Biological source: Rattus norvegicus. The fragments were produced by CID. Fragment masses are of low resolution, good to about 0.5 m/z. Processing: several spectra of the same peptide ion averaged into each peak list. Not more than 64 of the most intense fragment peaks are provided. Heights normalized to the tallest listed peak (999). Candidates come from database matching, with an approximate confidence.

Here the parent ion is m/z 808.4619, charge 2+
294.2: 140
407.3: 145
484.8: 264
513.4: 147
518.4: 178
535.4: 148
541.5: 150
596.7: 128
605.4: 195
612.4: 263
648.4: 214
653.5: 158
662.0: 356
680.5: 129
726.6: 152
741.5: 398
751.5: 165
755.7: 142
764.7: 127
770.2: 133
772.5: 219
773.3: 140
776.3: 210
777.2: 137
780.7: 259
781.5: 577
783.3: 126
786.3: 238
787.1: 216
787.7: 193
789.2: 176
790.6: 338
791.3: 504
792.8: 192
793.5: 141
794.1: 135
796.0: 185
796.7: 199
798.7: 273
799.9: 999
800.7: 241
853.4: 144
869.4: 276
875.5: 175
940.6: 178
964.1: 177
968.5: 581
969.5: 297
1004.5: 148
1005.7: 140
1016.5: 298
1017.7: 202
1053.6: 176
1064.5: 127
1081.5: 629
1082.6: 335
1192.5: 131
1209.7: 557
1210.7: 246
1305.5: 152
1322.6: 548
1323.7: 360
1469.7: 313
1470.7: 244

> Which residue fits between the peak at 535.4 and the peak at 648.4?
The spacing comes out at 113.0. That corresponds to leucine or isoleucine (L/I), residue mass 113.1.

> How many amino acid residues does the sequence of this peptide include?
Length: 13 residues.

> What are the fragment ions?
294.2 y2, 407.3 y3, 535.4 y4, 648.4 y5, 875.5 y7, 1004.5 y8, 751.5 y12 2+, 513.4 b4, 612.4 b5, 741.5 b6, 869.4 b7, 968.5 b8, 1081.5 b9, 541.5 b9 2+, 1209.7 b10, 1322.6 b11, 662.0 b11 2+, 1469.7 b12, 1064.5 b9-NH3, 799.9 prec-H2O 2+, 969.5 b8 isotope, 1082.6 b9 isotope, 1210.7 b10 isotope, 1323.7 b11 isotope, 1470.7 b12 isotope

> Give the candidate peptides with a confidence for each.
NREIVEQVIQLFK [99%]

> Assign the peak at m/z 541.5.
m/z: 541.5 | Ion: b9 2+ | Description: the first 9 residues (NREIVEQVI), charge 2+

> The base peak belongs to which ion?
It is prec-H2O 2+ at m/z 799.9: the whole peptide after loss of water.

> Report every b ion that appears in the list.
b4, b5, b6, b7, b8, b9, b10, b11 and b12.

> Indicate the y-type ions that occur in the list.
y2, y3, y4, y5, y7, y8 and y12.